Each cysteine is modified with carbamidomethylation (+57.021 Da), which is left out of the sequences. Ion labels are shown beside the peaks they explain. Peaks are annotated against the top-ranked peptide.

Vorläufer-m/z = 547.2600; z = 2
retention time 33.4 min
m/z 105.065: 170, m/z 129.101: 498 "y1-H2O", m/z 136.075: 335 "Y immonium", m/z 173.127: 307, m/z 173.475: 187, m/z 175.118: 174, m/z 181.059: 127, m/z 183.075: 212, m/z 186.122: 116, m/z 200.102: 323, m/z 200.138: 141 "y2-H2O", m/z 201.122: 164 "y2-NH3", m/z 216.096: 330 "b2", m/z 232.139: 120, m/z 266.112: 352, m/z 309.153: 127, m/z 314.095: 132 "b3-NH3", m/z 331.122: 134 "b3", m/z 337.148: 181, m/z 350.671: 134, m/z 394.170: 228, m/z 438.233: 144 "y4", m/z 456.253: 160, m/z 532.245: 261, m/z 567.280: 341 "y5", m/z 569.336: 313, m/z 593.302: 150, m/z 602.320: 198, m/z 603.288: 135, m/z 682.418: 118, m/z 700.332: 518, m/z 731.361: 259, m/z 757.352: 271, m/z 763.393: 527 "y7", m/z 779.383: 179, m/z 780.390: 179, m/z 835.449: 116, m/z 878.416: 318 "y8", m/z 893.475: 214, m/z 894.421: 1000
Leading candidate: SQDPVEGYAK
Reliability: strong, 90%
PTMs: none; Elemental formula: C47H72N12O18; Monoisotopic mass: 1092.5088 Da; Mass error: -3.0 ppm; Cleavages seen: 4 of 9; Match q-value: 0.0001; Precursor neutral mass: 1092.505 Da; Stretches of unproven order: S1-Q2, P4-V5, G7-K10

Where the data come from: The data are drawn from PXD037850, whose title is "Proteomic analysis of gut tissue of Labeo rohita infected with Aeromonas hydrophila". Source organism: Labeo rohita. Experimental condition: material: intestine tissue; treatment: vehicle (PBS injection); time: 48 hours post infection. Protease: trypsin. Spectra were acquired by HCD fragmentation; the instrument was Orbitrap Fusion.